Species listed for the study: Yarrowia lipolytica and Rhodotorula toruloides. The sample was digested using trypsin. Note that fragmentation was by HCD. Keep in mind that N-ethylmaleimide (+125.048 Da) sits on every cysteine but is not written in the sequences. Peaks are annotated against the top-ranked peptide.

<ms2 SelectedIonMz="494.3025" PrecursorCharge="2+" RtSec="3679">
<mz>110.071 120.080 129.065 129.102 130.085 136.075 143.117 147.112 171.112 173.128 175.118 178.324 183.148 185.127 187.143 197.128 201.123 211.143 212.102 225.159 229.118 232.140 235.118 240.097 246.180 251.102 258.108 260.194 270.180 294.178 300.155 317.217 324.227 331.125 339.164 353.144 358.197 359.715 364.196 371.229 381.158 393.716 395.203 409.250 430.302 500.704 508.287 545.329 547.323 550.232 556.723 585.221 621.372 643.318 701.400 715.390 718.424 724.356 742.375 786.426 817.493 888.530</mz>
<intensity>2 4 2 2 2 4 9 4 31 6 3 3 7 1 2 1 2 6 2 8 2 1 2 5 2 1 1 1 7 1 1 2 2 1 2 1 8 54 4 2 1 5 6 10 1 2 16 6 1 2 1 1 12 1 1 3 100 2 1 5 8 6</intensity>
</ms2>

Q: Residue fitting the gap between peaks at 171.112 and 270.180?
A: The difference is 99.068, which corresponds to valine (V), residue mass 99.068.

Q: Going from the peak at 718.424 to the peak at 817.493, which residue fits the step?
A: Here the gap is 99.069, a match for valine (V) with its residue mass of 99.068.

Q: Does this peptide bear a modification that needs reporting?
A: Negative.

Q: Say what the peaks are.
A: y1 +R (175.118); y2 +G (232.140); y3 +Y (395.203); y4 +I (508.287); y5 +L (621.372); y6 +P (718.424); y6 2+ (359.715); y7 +V (817.493); y7 2+ (409.250); y8 +A (888.530); b2 +VA (171.112); b3 +V (270.180); y6-NH3 (701.400); a2 (143.117); int PL-CO (183.148); int VP (197.128); int PL (211.143); int PLI (324.227); imm(Y) (136.075)

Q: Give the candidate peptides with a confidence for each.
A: VAVPLIYGR, probability 0.99

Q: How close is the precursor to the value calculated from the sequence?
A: Taking 494.3029 as the calculated m/z, the error equals -0.9 ppm.

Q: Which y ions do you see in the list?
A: y1, y2, y3, y4, y5, y6, y7 and y8.